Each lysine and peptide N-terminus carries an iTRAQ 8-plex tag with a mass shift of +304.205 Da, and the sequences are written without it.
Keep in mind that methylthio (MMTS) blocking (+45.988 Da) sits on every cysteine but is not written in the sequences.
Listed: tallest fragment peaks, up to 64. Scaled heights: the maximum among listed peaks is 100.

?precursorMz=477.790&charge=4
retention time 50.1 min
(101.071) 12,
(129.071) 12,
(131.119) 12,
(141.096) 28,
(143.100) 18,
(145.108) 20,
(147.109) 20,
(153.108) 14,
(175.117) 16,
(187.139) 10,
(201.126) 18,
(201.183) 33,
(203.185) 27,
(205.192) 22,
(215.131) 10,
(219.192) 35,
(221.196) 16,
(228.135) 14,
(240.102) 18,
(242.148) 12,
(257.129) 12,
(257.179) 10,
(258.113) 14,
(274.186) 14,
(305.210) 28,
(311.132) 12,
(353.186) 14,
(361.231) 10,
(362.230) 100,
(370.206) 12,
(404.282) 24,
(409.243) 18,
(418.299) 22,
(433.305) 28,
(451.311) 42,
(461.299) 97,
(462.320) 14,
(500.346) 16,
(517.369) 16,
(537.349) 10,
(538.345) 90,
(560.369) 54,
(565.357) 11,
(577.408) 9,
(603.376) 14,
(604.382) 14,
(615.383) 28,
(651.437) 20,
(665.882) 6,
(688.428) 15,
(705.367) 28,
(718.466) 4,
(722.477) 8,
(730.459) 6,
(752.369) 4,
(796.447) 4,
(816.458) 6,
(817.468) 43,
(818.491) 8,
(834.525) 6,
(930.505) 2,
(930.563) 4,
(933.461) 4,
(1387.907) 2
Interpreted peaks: 451.311 (y1), 538.345 (y2), 651.437 (y3), 722.477 (y4), 362.230 (b1), 461.299 (b2), 560.369 (b3), 688.428 (b4), 817.468 (b5), 930.563 (b6), 665.882 (y9-H2O²⁺), 433.305 (a2), 370.206 (int LQQ), 101.071 (imm. Q), 305.210 (cleaved tag)
Proposed peptides:
#1 GVVQELQQAISK [99%]
Calculated mass: 1907.1301 Da | Bond coverage: 10 of 11 | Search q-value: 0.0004 | Protein: Elongation factor 1-delta (EEF1D, P29692) | Location: 96-107 | Taxon: Homo sapiens | Neutral mass: 1907.131 Da | Order taken from the database: none

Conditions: Organism(s): Homo sapiens. Sample conditions: strain: Calu-3; material: cells. Proteolysis was carried out with trypsin. The instrument was TripleTOF 5600.